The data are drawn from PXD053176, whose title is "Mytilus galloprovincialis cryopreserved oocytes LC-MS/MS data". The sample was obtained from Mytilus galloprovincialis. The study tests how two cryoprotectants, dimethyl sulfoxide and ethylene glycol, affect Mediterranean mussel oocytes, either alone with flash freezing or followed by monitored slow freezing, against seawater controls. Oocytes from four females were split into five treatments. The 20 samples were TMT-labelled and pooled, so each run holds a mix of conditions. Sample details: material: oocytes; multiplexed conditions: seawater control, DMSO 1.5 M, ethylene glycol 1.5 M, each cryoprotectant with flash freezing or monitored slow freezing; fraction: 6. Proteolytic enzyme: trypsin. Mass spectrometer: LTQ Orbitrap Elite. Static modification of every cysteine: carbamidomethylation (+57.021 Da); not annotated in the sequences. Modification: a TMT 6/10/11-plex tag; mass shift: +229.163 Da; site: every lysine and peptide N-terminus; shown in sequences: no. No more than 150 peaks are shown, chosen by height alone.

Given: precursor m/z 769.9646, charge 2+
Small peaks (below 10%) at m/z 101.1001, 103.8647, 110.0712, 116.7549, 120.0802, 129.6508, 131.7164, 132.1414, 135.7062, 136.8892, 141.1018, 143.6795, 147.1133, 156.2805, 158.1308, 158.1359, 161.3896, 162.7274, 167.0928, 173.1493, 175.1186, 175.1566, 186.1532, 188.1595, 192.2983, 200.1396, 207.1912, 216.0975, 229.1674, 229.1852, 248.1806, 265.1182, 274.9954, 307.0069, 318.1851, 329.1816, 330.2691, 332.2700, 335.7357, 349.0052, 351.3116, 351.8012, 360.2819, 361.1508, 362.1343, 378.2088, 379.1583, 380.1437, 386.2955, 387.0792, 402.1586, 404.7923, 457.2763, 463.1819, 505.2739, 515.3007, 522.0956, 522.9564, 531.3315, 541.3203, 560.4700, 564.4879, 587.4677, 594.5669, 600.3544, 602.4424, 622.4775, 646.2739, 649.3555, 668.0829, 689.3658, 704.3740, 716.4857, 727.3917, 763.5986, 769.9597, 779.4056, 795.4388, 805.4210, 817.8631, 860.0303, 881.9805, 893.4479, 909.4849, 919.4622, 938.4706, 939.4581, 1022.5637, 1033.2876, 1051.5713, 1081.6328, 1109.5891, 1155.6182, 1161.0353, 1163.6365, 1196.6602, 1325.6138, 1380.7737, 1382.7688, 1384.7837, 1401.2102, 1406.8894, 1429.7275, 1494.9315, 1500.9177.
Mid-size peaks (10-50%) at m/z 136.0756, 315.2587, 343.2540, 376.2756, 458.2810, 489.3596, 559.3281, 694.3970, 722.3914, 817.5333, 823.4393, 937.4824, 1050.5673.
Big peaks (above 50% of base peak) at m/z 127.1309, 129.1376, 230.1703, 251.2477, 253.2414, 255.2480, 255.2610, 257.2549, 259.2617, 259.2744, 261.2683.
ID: IN[Deamidated]TYTNLIK
Certainty: very strong
Close rivals: none in contention
Modified residues: deamidation on N2
Calculated mass: 1537.9121 Da
Precursor mass error: +1.6 ppm
Explained intensity: 40%
Bond coverage: 8 of 8
Organism: Mytilus galloprovincialis
Order not fixed by the main ion series: none
Peak annotations: reporter ion (127.1309), reporter ion (129.1376), immonium Y (136.0756), tag ion (230.1703), a1 (315.2587), internal TNL (329.1816), b1 (343.2540), internal YTN-H2O (361.1508), internal N[Deamidated]TY-H2O (362.1343), y1 (376.2756), internal YTN (379.1583), internal N[Deamidated]TY (380.1437), b2 (458.2810), y2 (489.3596), a3 (531.3315), y7^2+ (541.3203), b3 (559.3281), y3 (602.4424), a4 (694.3970), b4-H2O (704.3740), y4 (716.4857), b4 (722.3914), parent^2+ (769.9597), a5 (795.4388), b5-H2O (805.4210), y5 (817.5333), b5 (823.4393), a6 (909.4849), b6 (937.4824), a7 (1022.5637), b7 (1050.5673), b7 iso1 (1051.5713), y8 (1196.6602)